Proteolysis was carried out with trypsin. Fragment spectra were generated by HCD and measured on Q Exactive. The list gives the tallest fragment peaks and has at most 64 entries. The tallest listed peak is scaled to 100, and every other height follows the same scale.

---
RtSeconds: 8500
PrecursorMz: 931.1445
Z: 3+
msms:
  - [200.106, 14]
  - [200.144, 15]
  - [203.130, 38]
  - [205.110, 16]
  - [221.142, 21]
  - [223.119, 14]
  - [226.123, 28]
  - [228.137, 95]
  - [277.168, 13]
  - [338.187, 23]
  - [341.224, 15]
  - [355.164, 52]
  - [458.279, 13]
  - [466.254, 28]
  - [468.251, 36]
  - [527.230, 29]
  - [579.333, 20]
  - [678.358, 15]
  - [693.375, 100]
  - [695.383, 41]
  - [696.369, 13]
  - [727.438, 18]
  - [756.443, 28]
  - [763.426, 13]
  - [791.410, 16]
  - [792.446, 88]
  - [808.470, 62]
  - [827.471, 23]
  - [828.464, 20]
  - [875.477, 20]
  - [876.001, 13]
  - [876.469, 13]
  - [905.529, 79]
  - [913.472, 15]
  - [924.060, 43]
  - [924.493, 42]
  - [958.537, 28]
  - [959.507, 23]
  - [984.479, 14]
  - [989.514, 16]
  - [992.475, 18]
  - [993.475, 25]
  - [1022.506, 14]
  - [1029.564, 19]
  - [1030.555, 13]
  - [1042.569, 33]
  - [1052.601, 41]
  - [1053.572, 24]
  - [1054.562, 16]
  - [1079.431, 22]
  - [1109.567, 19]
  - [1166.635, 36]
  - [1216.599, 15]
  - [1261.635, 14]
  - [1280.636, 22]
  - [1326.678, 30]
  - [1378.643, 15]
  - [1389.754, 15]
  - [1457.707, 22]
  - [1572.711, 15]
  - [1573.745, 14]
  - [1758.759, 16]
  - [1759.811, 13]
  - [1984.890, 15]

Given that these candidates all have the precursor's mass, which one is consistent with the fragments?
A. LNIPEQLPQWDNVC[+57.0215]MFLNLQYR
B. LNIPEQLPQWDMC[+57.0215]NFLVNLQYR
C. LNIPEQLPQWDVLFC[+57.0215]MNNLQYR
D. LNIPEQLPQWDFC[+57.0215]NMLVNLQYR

Answer: B

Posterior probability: 0.99
Ion assignments: 693.375 y5; 228.137 b2; 792.446 y6; 905.529 y7; 808.470 b7; 355.164 int PEQ; 695.383 b6; 1052.601 y8; 468.251 int IPEQ; 1166.635 y9; 1326.678 y10; 527.230 int PQWD; 466.254 y3; 226.123 int PQ; 338.187 y2; 1457.707 y11; 579.333 y4; 992.475 y15^2; 678.358 b6-17; 341.224 b3; 200.144 a2